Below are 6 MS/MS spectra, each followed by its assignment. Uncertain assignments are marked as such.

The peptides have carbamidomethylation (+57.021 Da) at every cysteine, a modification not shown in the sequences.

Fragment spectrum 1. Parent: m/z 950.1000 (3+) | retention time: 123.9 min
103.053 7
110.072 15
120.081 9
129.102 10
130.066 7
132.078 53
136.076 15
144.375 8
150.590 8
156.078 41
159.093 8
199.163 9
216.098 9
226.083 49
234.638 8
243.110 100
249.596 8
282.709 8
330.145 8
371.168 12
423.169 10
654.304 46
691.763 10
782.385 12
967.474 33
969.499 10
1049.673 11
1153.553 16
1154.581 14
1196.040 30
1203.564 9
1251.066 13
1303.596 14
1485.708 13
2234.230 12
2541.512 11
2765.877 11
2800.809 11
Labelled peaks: 156.078 y1; 371.168 y3; 654.304 y5; 782.385 y6; 967.474 y8; 1153.553 y9; 1485.708 y12; 1196.040 y19²⁺; 1303.596 y21²⁺; 243.110 b2; 330.145 b3; 1251.066 y20-H2O²⁺; 226.083 b2-NH3; 216.098 int QS; 110.072 imm(H); 120.081 imm(F); 136.076 imm(Y); 159.093 imm(W)
Call: NQSQGYN(deam)QWQQGQFWGQKPWSQH
Confidence: 35%
Alternative assignments: NQSQGYNQ(deam)WQQGQFWGQKPWSQH (20%); NQSQGYNQWQ(deam)QGQFWGQKPWSQH (15%); NQSQGYNQWQQ(deam)GQFWGQKPWSQH (15%)
The peaks do not settle the modification site.

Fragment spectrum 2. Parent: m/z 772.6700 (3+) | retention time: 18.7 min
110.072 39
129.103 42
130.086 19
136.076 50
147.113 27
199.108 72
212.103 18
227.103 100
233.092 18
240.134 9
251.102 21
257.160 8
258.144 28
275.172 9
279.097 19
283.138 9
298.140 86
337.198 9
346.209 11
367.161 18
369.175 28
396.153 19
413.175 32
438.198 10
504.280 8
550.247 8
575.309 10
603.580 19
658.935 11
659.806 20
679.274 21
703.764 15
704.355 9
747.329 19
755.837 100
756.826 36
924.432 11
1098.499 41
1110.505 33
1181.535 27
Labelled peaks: 147.113 y1; 275.172 y2; 346.209 y3; 504.280 y5; 575.309 y6; 704.355 y7; 1098.499 y10; 755.837 y15²⁺; 279.097 b2; 129.103 y1-H2O; 130.086 y1-NH3; 257.160 y2-H2O; 258.144 y2-NH3; 747.329 y15-NH3²⁺; 251.102 a2; 298.140 int PEA; 369.175 int PEAA; 413.175 int PGSGN; 110.072 imm(H); 136.076 imm(Y)
Call: YDPEAASAPGSGNPCHEASAAQK as its M+1 isotope
Confidence: 90%

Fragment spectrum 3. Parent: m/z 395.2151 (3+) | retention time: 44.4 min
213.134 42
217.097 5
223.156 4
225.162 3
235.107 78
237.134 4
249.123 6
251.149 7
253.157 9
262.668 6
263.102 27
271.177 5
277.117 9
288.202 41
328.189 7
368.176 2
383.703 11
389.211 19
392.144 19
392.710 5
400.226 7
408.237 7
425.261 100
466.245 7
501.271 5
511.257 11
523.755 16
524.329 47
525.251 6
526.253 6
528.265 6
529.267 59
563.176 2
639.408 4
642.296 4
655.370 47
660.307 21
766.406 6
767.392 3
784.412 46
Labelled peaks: 288.202 y2; 425.261 y3; 213.134 y3²⁺; 524.329 y4; 262.668 y4²⁺; 655.370 y5; 328.189 y5²⁺; 784.412 y6; 392.710 y6²⁺; 660.307 b5; 408.237 y3-NH3; 766.406 y6-H2O; 767.392 y6-NH3; 383.703 y6-H2O²⁺; 642.296 b5-H2O; 271.177 a2; 389.211 parent-H2O³⁺; 223.156 int HL-CO; 237.134 int VH; 251.149 int HL; 368.176 int MVH
Call: (ac)-KQTEMVHLR
Confidence: 90%

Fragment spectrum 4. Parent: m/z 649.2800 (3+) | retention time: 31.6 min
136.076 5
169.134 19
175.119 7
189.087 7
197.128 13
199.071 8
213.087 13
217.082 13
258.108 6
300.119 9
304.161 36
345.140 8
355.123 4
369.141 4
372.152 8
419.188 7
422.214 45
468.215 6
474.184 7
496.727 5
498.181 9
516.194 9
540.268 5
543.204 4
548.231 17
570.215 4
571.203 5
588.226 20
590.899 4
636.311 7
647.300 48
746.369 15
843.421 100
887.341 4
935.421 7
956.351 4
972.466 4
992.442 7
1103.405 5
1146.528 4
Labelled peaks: 175.119 y1; 304.161 y2; 419.188 y3; 548.231 y4; 647.300 y5; 746.369 y6; 843.421 y7; 422.214 y7²⁺; 972.466 y8; 1146.528 y10; 217.082 b2; 345.140 b3; 474.184 b4; 588.226 b5; 887.341 b8; 1103.405 b10; 199.071 b2-H2O; 570.215 b5-H2O; 571.203 b5-NH3; 956.351 b9-H2O; 189.087 a2; 169.134 int PV-CO; 197.128 int PV; 213.087 int PD; 258.108 int EQ; 300.119 int PDS; 372.152 int QEN; 516.194 int PDSSE; 540.268 int PVVED
Call: SEQENPDSSEPVVEDER
Confidence: 99%

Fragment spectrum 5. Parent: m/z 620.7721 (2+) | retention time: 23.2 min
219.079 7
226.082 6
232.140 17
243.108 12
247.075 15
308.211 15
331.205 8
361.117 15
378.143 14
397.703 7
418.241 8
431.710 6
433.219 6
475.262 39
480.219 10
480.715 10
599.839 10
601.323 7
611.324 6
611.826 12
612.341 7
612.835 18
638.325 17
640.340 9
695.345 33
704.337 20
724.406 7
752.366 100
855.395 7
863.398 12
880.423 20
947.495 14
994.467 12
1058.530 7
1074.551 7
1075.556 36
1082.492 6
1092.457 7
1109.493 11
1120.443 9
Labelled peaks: 232.140 y2; 331.205 y3; 418.241 y4; 475.262 y5; 638.325 y6; 695.345 y7; 752.366 y8; 880.423 y9; 994.467 y10; 1109.493 y11; 247.075 b2; 361.117 b3; 863.398 y9-NH3; 431.710 y9-H2O²⁺; 1092.457 y11-NH3; 219.079 a2; 243.108 int NQ
Call: MDNQGGYGSVGR
Confidence: 99%

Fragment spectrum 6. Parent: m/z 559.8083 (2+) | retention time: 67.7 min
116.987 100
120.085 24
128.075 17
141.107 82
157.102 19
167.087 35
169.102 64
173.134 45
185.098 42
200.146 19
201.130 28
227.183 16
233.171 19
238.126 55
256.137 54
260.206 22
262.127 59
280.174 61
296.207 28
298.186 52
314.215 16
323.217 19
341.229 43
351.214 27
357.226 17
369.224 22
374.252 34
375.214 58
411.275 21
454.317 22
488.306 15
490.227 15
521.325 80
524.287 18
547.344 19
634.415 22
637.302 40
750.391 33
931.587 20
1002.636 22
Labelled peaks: 750.391 y6; 524.287 y9²⁺
Call: APSLLFN(deam)LKD
Confidence: 60%

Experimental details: Derived from Homo sapiens. Spectra were acquired by HCD fragmentation.